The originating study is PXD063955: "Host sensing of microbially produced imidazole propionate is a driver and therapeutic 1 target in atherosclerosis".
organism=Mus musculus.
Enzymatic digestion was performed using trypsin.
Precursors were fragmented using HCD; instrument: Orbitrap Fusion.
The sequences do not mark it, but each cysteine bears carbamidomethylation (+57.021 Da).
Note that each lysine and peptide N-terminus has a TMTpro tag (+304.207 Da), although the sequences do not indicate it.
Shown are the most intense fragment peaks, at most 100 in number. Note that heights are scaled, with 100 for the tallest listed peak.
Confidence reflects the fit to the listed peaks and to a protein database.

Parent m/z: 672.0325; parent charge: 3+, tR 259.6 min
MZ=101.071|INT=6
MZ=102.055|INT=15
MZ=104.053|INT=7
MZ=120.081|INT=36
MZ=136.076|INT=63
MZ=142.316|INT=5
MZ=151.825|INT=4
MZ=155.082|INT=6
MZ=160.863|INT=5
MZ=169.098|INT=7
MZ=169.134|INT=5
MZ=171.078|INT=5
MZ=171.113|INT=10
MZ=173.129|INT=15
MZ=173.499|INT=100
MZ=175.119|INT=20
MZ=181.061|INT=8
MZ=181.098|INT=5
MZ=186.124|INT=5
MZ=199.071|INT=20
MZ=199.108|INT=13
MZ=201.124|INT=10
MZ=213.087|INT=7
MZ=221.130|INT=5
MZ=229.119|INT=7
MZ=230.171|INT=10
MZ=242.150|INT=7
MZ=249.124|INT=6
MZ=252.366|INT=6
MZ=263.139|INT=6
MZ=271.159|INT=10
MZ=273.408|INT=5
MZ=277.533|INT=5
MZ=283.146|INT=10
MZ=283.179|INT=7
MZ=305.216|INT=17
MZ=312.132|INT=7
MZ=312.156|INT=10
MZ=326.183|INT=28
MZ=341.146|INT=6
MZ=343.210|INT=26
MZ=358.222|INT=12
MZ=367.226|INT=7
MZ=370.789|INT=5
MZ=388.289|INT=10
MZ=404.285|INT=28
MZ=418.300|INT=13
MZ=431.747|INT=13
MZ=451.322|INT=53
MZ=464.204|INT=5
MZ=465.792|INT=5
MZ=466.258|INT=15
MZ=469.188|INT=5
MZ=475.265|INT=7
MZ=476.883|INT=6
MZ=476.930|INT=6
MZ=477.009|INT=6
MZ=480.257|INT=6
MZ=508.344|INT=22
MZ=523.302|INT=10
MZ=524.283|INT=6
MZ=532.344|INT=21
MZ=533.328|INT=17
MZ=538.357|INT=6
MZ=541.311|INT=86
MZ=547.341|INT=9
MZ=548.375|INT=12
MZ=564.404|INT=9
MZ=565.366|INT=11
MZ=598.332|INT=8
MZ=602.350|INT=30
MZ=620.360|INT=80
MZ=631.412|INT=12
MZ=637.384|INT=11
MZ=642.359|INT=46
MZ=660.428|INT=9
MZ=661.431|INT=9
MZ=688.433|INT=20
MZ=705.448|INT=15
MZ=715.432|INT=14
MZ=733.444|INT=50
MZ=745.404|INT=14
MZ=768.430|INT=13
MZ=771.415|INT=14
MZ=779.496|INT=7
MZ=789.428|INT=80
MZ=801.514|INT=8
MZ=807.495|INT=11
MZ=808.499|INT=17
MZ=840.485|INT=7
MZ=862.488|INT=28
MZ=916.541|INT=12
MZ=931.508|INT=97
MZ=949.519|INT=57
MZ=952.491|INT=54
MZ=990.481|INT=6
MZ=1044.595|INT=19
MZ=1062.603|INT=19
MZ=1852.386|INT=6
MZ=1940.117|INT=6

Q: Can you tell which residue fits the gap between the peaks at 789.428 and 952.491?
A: The distance between the peaks is 163.063, which fits the residue mass of tyrosine (Y), 163.063.

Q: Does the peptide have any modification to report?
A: No, nothing to report.

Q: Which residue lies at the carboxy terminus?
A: Arginine, i.e. R.

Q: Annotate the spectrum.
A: 102.06 -> imm(E), 120.08 -> imm(F), 136.08 -> imm(Y), 169.10 -> PA internal, 171.11 -> TP-CO internal, 173.13 -> SL-CO internal, 175.12 -> y1, 181.10 -> TP-H2O internal, 199.11 -> TP internal, 201.12 -> SL internal, 221.13 -> FT-CO internal, 249.12 -> FT internal, 271.16 -> y5^2, 305.22 -> tag ion, 326.18 -> y3-NH3, 343.21 -> y3, 404.29 -> b1, 523.30 -> y5-H2O, 524.28 -> y5-NH3, 533.33 -> b2, 541.31 -> y5, 602.35 -> b3-H2O, 620.36 -> b3, 642.36 -> y6, 705.45 -> a4, 715.43 -> b4-H2O, 733.44 -> b4, 771.42 -> y7-H2O, 789.43 -> y7, 862.49 -> b5, 931.51 -> b6-H2O, 949.52 -> b6, 952.49 -> y8, 1044.60 -> b7-H2O, 1062.60 -> b7

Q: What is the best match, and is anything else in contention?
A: VESLESLYFTPTPAR, high

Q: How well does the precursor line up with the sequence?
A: Theoretical m/z = 672.0321, thus error = +0.7 ppm.